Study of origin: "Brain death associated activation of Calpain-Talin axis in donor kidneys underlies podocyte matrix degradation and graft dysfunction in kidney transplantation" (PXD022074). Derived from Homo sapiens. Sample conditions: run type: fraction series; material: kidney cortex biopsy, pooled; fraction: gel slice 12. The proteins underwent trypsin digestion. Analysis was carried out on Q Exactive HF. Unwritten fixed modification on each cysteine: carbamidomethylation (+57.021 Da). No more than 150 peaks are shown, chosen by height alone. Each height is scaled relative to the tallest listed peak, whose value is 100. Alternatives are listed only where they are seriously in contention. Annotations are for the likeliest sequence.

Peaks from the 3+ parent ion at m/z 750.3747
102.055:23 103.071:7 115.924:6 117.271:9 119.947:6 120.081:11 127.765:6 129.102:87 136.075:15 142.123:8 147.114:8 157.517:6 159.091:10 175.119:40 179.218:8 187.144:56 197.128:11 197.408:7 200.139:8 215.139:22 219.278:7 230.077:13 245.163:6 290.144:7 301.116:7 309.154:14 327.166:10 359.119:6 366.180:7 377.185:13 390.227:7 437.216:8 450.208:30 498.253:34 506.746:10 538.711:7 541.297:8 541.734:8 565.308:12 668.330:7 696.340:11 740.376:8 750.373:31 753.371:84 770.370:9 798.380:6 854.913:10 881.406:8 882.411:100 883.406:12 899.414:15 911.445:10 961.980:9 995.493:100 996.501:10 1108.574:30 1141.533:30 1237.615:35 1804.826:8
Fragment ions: 175.119 y1, 290.144 y2, 437.216 y3, 565.308 y4, 696.340 y5, 753.371 y6, 377.185 y6 2+, 882.411 y7, 995.493 y8, 498.253 y8 2+, 1108.574 y9, 1237.615 y10, 740.376 y12 2+, 854.913 y14 2+, 911.445 y15 2+, 961.980 y16 2+, 327.166 b3, 541.297 b5, 770.370 b7, 899.414 b8, 450.208 b8 2+, 506.746 b9 2+, 1141.533 b10, 309.154 b3-H2O, 881.406 b8-H2O, 750.373 precursor 3+, 187.144 internal TL-CO, 197.128 internal TL-H2O, 215.139 internal TL, 230.077 internal ND, 359.119 internal NDE, 102.055 imm. E, 120.081 imm. F, 996.501 y8 M+1
Best candidate: (+26)-DGKTLNDELEIIEGMKFDR [80%]
Precursor neutral mass: 2248.102 Da